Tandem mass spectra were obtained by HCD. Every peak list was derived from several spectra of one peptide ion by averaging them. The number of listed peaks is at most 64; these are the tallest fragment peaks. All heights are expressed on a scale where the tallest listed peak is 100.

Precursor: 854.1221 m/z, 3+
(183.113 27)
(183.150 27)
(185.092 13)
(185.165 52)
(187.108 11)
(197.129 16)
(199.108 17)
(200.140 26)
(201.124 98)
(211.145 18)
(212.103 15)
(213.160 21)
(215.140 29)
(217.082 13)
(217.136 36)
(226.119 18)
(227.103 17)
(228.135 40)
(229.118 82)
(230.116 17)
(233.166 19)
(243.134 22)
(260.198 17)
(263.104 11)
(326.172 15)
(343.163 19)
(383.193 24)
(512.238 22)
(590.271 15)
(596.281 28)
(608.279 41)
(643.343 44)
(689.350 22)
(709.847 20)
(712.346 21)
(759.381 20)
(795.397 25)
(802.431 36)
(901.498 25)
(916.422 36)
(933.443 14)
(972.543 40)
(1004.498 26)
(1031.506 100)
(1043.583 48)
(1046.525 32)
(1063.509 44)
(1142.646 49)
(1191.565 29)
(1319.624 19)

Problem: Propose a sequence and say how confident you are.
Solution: RNYSSPPNFGAKVVAAVLNDEALK [99%]

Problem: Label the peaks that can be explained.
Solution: 1142.65 [y11+], 1043.58 [y10+], 1063.51 [b9+], 608.28 [b5+], 972.54 [y9+], 802.43 [y7+], 916.42 [b8+], 1191.57 [b11+], 596.28 [b11++], 901.50 [y8+], 689.35 [y6+], 709.85 [b13++], 759.38 [b14++], 1319.62 [b12+], 343.16 [internal-LND], 260.20 [y2+], 590.27 [b5-H2O+]